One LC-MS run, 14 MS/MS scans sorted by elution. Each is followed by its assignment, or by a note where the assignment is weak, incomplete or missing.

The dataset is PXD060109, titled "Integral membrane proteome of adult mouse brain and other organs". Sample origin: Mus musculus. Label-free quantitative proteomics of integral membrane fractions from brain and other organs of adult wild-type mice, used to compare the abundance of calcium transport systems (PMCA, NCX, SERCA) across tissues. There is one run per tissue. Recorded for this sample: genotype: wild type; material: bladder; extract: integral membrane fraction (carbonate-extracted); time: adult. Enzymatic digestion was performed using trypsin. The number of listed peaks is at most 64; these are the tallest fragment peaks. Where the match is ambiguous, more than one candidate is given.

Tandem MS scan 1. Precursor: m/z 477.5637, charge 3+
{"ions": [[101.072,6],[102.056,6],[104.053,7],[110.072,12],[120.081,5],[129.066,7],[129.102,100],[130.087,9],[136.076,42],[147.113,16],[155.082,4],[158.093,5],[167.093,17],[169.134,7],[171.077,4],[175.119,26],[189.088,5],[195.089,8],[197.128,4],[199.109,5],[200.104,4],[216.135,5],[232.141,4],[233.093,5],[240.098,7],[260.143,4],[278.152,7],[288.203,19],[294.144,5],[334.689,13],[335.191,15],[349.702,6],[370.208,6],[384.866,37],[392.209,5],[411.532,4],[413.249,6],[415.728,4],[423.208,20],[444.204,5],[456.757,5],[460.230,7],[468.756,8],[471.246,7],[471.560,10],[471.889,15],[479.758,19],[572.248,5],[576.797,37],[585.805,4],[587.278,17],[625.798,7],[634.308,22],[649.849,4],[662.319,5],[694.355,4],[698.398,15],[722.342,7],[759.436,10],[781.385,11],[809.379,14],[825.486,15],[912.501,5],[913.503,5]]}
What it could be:
1. YDH(+57.02)QREQELR (75%)
2. another sequence or form (25%)
Fragment ions:
  136.08 immonium Y
  384.87 y_8³⁺
  576.80 y_8²⁺
  175.12 y_1
  634.31 y_9²⁺
  423.21 y_9³⁺
  479.76 y_7²⁺
  288.20 y_2
  471.89 parent-NH3³⁺
  110.07 immonium H
  471.56 parent-H2O³⁺
  471.25 y_7-NH3²⁺
  625.80 y_9-NH3²⁺
  101.07 immonium Q
  102.06 immonium E
  572.25 b_8²⁺
  158.09 y_1-NH3
  415.73 y_6²⁺

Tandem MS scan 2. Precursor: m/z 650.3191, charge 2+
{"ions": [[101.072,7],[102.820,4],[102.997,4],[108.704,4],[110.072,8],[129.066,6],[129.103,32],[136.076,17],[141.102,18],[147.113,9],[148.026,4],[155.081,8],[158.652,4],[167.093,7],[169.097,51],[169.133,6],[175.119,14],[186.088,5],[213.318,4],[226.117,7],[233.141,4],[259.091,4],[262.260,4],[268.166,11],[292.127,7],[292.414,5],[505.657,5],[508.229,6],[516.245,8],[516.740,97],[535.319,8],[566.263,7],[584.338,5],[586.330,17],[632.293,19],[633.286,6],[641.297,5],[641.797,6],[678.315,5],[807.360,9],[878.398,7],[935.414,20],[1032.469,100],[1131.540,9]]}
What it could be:
1. APVPGAQ(+0.98)NSSQSR (90%)
Calculated monoisotopic mass: 1298.6215 Da | Bond coverage: 7 of 12 | From protein: Stomatin-like protein 2, mitochondrial (Stoml2, Q99JB2) | Organism: Mus musculus | Residues the ladder does not order: A1-P2, N8-S12
Fragment ions:
  1032.47 y_10
  516.74 y_10²⁺
  169.10 b_2
  935.41 y_9
  141.10 a_2
  175.12 y_1
  268.17 b_3
  807.36 y_7
  1131.54 y_11
  155.08 PG internal
  878.40 y_8
  226.12 PGA internal
  101.07 immonium Q
  508.23 y_10-NH3²⁺
  129.07 GA internal
  678.32 y_6

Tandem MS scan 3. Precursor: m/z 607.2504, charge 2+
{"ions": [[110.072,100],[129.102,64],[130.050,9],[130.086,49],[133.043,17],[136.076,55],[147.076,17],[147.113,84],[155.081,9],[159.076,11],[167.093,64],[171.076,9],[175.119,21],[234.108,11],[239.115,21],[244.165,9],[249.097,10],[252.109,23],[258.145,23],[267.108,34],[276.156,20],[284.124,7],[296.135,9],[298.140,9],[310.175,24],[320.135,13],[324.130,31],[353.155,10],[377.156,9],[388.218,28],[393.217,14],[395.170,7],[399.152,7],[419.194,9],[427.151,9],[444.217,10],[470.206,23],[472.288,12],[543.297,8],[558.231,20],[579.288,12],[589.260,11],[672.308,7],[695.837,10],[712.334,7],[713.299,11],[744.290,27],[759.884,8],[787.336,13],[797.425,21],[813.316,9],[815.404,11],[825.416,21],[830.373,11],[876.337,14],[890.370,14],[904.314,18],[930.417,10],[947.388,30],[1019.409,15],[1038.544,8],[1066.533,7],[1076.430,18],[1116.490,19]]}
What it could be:
1. H(+57.02)EAYGEC(+57.02)YK (35%)
2. HE(+57.02)AYGEC(+57.02)YK (15%)
3. HEAYGE(+57.02)C(+57.02)YK (10%)
4. (+57.02)-HEAYGEC(+57.02)YK (5%)
5. another sequence or form (35%)
Fragment ions, taking the likeliest candidate:
  110.07 immonium H
  147.11 y_1
  129.10 y_1-H2O
  167.09 a_1
  136.08 immonium Y
  130.09 y_1-NH3
  324.13 b_2
  744.29 b_6
  310.18 y_2
  470.21 y_3
  558.23 b_4
  904.31 b_7
  133.04 immonium C(cam)
  1019.41 y_8
  890.37 y_7
  296.14 a_2
  377.16 b_3-H2O
  395.17 b_3

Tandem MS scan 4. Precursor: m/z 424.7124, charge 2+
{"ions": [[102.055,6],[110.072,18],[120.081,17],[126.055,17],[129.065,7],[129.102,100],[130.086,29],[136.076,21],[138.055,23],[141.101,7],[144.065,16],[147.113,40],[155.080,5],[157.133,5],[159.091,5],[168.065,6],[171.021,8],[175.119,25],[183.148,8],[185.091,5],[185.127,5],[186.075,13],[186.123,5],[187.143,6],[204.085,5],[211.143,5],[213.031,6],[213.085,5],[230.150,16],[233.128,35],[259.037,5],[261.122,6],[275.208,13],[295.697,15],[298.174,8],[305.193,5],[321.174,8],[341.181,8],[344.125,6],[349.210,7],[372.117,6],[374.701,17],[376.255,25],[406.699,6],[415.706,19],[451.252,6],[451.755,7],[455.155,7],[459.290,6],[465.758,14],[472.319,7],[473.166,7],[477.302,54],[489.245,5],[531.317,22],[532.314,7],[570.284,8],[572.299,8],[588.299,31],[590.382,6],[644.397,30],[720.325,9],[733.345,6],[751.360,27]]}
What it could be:
1. C(+39.99)DLTTKK (75%)
2. another sequence or form (25%)
Fragment ions:
  129.10 y_1-H2O
  477.30 y_4
  147.11 y_1
  130.09 y_1-NH3
  376.26 y_3
  415.71 parent-H2O²⁺
  230.15 y_4-H2O²⁺
  295.70 y_5²⁺
  275.21 y_2
  473.17 b_4
  455.16 b_4-H2O
  372.12 b_3
  590.38 y_5
  344.13 a_3
  459.29 y_4-H2O
  259.04 b_2

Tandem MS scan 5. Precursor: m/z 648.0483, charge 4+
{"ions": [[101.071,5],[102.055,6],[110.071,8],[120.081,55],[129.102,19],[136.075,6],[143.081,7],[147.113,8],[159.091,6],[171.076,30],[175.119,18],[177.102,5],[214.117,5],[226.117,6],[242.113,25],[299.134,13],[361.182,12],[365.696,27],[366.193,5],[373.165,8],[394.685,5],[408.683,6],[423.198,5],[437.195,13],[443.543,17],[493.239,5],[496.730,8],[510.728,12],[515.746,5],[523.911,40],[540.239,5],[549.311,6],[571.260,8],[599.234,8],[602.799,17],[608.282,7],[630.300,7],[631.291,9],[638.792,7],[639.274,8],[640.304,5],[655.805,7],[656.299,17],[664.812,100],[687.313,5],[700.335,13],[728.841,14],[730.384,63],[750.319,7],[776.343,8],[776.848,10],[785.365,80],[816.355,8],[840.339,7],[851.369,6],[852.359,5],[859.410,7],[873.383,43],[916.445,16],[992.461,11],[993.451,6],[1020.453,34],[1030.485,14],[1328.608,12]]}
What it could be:
1. GEHGPP(+15.99)GPAGFP(+15.99)GAP(+15.99)GQNGEP(+15.99)GAKGER (60%)
2. another sequence or form (40%)
Fragment ions:
  664.81 y_13²⁺
  785.37 y_16²⁺
  730.38 y_7
  120.08 immonium F
  873.38 b_10
  523.91 y_16³⁺
  1020.45 b_11
  171.08 P(+15.99)G internal
  365.70 y_7²⁺
  242.11 P(+15.99)GA internal
  175.12 y_1
  443.54 y_13³⁺
  656.30 y_13-NH3²⁺
  916.45 y_9
  728.84 y_15²⁺
  1030.49 y_10
  437.20 b_10²⁺
  299.13 P(+15.99)GQ internal
  700.34 y_14²⁺
  361.18 y_3
  510.73 b_11²⁺
  1328.61 y_13
  992.46 a_11
  776.85 y_16-NH3²⁺
  816.36 b_9
  373.17 b_8²⁺
  110.07 immonium H
  571.26 y_11-NH3²⁺
  608.28 y_12²⁺
  143.08 P(+15.99)G-CO internal
  655.81 y_13-H2O²⁺
  102.06 immonium E
  408.68 b_9²⁺
  226.12 GPA internal
  540.24 P(+15.99)GAP(+15.99)GQ internal
  493.24 PP(+15.99)GPAG internal
  515.75 y_10²⁺
  101.07 immonium Q

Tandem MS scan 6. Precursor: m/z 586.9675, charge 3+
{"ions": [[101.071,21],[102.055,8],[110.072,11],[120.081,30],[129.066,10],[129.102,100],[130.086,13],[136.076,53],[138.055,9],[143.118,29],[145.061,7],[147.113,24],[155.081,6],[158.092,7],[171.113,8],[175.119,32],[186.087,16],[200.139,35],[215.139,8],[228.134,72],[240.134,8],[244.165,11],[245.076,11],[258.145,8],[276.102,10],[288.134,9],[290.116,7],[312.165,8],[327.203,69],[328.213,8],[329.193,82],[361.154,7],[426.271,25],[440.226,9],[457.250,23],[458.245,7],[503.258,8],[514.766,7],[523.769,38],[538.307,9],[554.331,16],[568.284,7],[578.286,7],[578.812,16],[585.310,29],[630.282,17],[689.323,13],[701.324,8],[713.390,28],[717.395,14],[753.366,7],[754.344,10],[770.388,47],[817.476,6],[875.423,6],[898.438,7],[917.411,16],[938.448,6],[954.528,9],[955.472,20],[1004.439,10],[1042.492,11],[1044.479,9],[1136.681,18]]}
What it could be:
1. (+57.02)-VAVVQYSGQGQQQPGR (70%)
2. another sequence or form (30%)
Fragment ions:
  129.10 a_1
  329.19 y_3
  228.13 b_2
  327.20 b_3
  136.08 immonium Y
  770.39 y_7
  200.14 a_2
  175.12 y_1
  143.12 AV-CO internal
  585.31 y_5
  426.27 b_4
  457.25 y_4
  101.07 immonium Q
  955.47 y_9
  186.09 GQ internal
  554.33 b_5
  717.40 b_6
  1042.49 y_10
  440.23 y_4-NH3
  312.17 y_3-NH3
  171.11 AV internal
  145.06 SG internal
  568.28 y_5-NH3
  898.44 y_8
  158.09 y_1-NH3
  753.37 y_7-NH3
  155.08 PG internal
  938.45 y_9-NH3

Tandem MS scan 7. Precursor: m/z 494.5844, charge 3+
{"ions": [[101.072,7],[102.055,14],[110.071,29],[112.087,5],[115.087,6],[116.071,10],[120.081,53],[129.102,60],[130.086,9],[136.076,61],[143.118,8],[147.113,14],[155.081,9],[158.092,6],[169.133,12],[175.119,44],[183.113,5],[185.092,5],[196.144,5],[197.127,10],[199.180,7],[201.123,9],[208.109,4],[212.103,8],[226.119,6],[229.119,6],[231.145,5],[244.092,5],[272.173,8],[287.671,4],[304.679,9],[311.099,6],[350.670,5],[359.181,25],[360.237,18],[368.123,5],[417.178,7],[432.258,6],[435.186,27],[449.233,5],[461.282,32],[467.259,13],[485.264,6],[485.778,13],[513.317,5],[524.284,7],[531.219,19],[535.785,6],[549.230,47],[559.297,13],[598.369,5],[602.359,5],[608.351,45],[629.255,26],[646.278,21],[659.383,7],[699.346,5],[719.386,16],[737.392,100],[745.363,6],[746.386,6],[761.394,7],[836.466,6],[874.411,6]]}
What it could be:
1. (+27.99)-DYKNPVEFTGKR (85%)
2. another sequence or form (15%)
Calculated monoisotopic mass: 1480.7310 Da | Bond coverage: 8 of 11 | From protein: Flavin-containing monooxygenase 5 (Fmo5, P97872) | Organism: Mus musculus | Residues the ladder does not order: D1-K3, G10-K11
Fragment ions:
  737.39 y_6
  136.08 immonium Y
  120.08 immonium F
  549.23 b_4
  608.35 y_5
  175.12 y_1
  461.28 y_4
  435.19 b_3
  629.26 b_5-NH3
  646.28 b_5
  531.22 b_4-H2O
  360.24 y_3
  719.39 y_6-H2O
  102.06 immonium E
  467.26 y_8²⁺
  169.13 PV-CO internal
  197.13 PV internal
  304.68 y_5²⁺
  201.12 VE-CO internal
  212.10 NP internal
  524.28 y_9²⁺
  417.18 b_3-H2O
  745.36 b_6
  229.12 VE internal
  158.09 y_1-NH3
  836.47 y_7
  231.15 y_4²⁺
  112.09 immonium R-NH3

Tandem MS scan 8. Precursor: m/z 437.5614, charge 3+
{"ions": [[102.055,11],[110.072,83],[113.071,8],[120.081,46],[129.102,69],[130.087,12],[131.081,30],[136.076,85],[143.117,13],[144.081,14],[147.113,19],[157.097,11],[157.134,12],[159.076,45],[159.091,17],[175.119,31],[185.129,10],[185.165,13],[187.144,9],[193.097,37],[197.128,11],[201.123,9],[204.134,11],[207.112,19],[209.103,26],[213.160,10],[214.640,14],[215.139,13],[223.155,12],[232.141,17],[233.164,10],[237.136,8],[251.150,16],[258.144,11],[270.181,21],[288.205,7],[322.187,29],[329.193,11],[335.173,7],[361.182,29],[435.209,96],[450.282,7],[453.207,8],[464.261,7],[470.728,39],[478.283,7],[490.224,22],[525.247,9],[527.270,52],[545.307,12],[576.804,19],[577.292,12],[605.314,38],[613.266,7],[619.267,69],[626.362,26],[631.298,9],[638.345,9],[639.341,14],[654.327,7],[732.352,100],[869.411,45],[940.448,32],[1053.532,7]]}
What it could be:
1. TGVLAHLEEE(+57.02)R (70%)
2. another sequence or form (30%)
Fragment ions:
  732.35 y_5
  435.21 y_6²⁺
  110.07 immonium H
  129.10 GV-CO internal
  619.27 y_4
  527.27 y_8²⁺
  159.08 b_2
  869.41 y_6
  470.73 y_7²⁺
  605.31 y_10²⁺
  940.45 y_7
  175.12 y_1
  131.08 a_2
  361.18 y_2
  322.19 LAH internal
  209.10 AH internal
  490.22 y_3
  270.18 GVL internal
  576.80 y_9²⁺
  251.15 HL internal
  185.17 VL-CO internal
  157.13 LA-CO internal
  223.16 HL-CO internal
  102.06 immonium E
  258.14 b_3
  157.10 GV internal
  185.13 LA internal
  213.16 VL internal
  1053.53 y_8

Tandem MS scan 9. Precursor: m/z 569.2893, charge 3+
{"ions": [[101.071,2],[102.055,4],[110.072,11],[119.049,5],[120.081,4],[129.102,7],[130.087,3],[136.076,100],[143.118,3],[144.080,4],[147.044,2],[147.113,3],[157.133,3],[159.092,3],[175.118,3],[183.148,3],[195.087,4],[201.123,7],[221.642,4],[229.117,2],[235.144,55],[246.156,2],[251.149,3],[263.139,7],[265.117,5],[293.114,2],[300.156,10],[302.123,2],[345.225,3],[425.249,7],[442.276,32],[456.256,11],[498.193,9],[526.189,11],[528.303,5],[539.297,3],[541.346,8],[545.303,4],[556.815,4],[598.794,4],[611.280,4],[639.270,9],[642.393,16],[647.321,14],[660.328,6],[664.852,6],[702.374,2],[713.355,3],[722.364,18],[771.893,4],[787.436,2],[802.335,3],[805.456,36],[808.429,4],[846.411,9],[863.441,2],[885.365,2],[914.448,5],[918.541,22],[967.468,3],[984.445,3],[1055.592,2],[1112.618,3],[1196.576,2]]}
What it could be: none found

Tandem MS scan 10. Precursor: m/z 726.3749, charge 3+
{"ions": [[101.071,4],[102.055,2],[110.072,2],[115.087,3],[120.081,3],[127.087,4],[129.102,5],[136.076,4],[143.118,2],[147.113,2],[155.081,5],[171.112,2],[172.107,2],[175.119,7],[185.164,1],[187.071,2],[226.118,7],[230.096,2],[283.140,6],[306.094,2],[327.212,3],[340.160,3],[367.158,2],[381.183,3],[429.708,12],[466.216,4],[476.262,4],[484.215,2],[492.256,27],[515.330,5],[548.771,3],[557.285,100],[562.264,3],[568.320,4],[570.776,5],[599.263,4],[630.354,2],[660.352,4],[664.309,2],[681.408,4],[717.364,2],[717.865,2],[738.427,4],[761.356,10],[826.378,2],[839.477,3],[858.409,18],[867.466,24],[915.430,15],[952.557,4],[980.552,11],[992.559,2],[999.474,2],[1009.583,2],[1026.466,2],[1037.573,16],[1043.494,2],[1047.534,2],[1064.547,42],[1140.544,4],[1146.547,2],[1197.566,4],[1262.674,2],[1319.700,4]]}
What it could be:
1. RGLP(+15.99)GALGEIGPQGPPGDP(+15.99)GFR (70%)
2. another sequence or form (30%)
Fragment ions:
  492.26 y_4
  867.47 b_9
  858.41 y_8
  1037.57 b_11
  915.43 y_9
  429.71 y_8²⁺
  980.55 b_10
  761.36 y_7
  175.12 y_1
  226.12 PQ internal
  283.14 GPQ internal
  570.78 y_11²⁺
  155.08 GP internal
  681.41 b_7
  1319.70 b_14
  952.56 a_10
  738.43 b_8
  127.09 GP-CO internal
  568.32 b_6
  1197.57 y_12
  101.07 immonium Q
  1140.54 y_11
  660.35 b_14²⁺
  120.08 immonium F
  839.48 a_9
  381.18 y_7²⁺
  327.21 b_3
  562.26 y_11-NH3²⁺
  340.16 GPQG internal
  187.07 GE internal
  1262.67 b_13
  1043.49 y_10
  1009.58 a_11
  102.06 immonium E
  1026.47 y_10-NH3
  171.11 GL internal
  664.31 y_6
  143.12 GL-CO internal

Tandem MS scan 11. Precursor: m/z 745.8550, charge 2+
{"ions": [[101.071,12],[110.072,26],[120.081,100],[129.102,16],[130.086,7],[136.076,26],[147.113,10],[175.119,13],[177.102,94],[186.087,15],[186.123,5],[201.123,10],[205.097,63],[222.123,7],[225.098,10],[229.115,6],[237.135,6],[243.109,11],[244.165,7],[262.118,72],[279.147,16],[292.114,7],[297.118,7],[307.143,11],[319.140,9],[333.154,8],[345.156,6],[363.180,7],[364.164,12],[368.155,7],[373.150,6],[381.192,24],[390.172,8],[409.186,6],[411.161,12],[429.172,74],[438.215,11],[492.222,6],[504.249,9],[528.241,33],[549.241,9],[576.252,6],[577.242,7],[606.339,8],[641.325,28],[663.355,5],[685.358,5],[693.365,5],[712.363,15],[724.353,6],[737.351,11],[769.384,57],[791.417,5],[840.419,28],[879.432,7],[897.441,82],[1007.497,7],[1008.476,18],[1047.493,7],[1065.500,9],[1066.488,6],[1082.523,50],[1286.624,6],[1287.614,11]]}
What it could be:
1. GFGFGQGAGALVHSE(+57.02) (50%)
2. GFGFGQGAGALVH(+57.02)SE (20%)
3. another sequence or form (30%)
Fragment ions, taking the likeliest candidate:
  120.08 immonium F
  177.10 a_2
  897.44 y_9
  429.17 y_3
  262.12 b_3
  205.10 b_2
  769.38 y_7
  1082.52 y_11
  528.24 y_4
  641.33 y_5
  840.42 y_8
  110.07 immonium H
  381.19 a_4
  1008.48 y_10-NH3
  186.09 GQ internal
  712.36 y_6
  101.07 immonium Q
  411.16 y_3-H2O
  243.11 GQG internal
  225.10 HS internal
  1065.50 y_11-NH3
  504.25 y_10-H2O²⁺
  333.15 FGQ internal
  292.11 y_2
  879.43 y_9-H2O
  1007.50 y_10-H2O
  577.24 b_6-NH3
  576.25 b_6-H2O
  237.14 VH internal
  1286.62 b_14
  409.19 b_4

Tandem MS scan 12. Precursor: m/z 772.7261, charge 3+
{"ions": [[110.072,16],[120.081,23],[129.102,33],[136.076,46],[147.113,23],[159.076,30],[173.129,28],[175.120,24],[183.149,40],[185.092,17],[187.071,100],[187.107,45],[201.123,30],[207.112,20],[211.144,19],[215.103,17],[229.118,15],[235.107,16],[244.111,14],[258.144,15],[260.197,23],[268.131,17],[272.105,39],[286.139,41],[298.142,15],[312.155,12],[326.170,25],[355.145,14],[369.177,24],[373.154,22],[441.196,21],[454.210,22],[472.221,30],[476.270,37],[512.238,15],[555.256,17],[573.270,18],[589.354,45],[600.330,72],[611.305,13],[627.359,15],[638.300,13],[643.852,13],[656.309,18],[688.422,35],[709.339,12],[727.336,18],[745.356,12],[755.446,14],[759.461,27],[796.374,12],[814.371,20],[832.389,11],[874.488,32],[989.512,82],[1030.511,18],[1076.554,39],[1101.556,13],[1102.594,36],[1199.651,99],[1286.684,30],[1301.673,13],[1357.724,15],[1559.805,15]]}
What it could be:
1. GEVPC(+71.04)TVTTASPLDDAVLSELK (70%)
2. another sequence or form (30%)
Fragment ions:
  187.07 b_2
  1199.65 y_11
  989.51 y_9
  600.33 y_11²⁺
  589.35 y_5
  286.14 b_3
  183.15 PL-CO internal
  272.11 PC(+71.04) internal
  476.27 y_4
  1102.59 y_10
  688.42 y_6
  129.10 y_1-H2O
  874.49 y_8
  201.12 TV internal
  472.22 VPC(+71.04)T internal
  1286.68 y_12
  159.08 a_2
  173.13 TV-CO internal
  759.46 y_7
  326.17 EVP internal
  260.20 y_2
  147.11 y_1
  373.15 PC(+71.04)T internal
  441.20 PLDD internal
  211.14 PL internal
  573.27 PC(+71.04)TVT internal
  185.09 SP internal
  268.13 b_3-H2O
  512.24 PLDDA internal
  258.14 a_3
  1357.72 y_13
  229.12 EV internal
  1559.81 y_15
  244.11 PC(+71.04)-CO internal
  355.15 PC(+71.04)T-H2O internal
  611.31 PLDDAV internal

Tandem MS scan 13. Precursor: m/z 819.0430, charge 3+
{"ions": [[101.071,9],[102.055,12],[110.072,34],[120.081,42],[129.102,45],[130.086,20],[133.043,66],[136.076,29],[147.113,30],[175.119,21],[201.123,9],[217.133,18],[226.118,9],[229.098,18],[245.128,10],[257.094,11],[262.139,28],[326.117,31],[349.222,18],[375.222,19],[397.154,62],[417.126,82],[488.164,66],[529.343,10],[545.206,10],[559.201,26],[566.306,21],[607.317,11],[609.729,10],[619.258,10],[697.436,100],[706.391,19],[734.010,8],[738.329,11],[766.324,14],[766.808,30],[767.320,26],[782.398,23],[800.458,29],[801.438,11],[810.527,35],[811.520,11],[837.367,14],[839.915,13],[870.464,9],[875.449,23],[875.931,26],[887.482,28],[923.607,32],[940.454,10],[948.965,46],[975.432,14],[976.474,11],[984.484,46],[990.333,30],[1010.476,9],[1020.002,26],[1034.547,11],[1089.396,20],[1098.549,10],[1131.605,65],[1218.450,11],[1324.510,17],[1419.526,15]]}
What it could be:
1. C(+39.99)LC(+57.02)AAFADHTGHPFSPNTLLDK (75%)
2. another sequence or form (25%)
Fragment ions:
  417.13 b_3
  133.04 immonium C(cam)
  488.16 b_4
  1131.61 y_10
  948.97 y_17²⁺
  984.48 y_18²⁺
  129.10 y_1-H2O
  120.08 immonium F
  110.07 immonium H
  147.11 y_1
  800.46 y_7
  262.14 y_2
  887.48 y_8
  1020.00 y_19²⁺
  559.20 b_5
  782.40 y_14²⁺
  566.31 y_10²⁺
  130.09 y_1-NH3
  375.22 y_3
  229.10 a_2
  217.13 PF-CO internal
  1324.51 b_12
  839.92 y_15²⁺
  257.09 b_2
  1034.55 y_9
  940.45 y_17-NH3²⁺
  245.13 PF internal
  870.46 y_8-NH3

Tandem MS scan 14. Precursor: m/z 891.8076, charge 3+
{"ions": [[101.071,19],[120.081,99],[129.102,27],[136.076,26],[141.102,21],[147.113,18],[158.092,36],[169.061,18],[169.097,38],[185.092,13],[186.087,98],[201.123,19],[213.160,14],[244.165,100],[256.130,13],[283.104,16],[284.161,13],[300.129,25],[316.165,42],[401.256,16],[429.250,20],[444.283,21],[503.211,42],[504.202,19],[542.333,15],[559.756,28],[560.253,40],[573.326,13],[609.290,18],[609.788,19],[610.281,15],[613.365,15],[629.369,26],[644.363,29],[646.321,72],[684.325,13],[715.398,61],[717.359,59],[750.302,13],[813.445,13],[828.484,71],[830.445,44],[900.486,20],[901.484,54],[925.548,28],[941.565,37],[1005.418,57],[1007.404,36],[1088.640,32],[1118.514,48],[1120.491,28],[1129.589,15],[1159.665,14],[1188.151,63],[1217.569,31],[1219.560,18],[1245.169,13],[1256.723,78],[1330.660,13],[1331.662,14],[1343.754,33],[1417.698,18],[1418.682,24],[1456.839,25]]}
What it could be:
1. NANPSELEQIVLSPAFILAAESLPK, carrying a sodium ion in place of a proton (+21.982 Da) at an undetermined site (90%)
From protein: Collagen alpha-3(VI) chain (Col6a3, E9PWQ3) | Organism: Mus musculus
Fragment ions:
  244.17 y_2
  120.08 immonium F
  186.09 b_2
  1256.72 y_12
  828.48 y_8
  715.40 y_7
  1005.42 b_9
  1118.51 b_10
  316.17 PAF internal
  169.10 PA internal
  941.57 y_9
  158.09 a_2
  1343.75 y_13
  1088.64 y_10
  1217.57 b_11
  644.36 y_6
  129.10 y_1-H2O
  300.13 b_3
  1456.84 y_14
  141.10 PA-CO internal
  444.28 y_4
  429.25 PAFI internal
  101.07 immonium Q
  201.12 LS internal
  147.11 y_1
  1417.70 b_13
  169.06 b_2-NH3
  283.10 b_3-NH3
  542.33 PAFIL internal
  1159.67 y_11
  213.16 IV internal
  1331.66 b_12 13C
  1330.66 b_12
  256.13 SPA internal
  573.33 y_5
  185.09 PS internal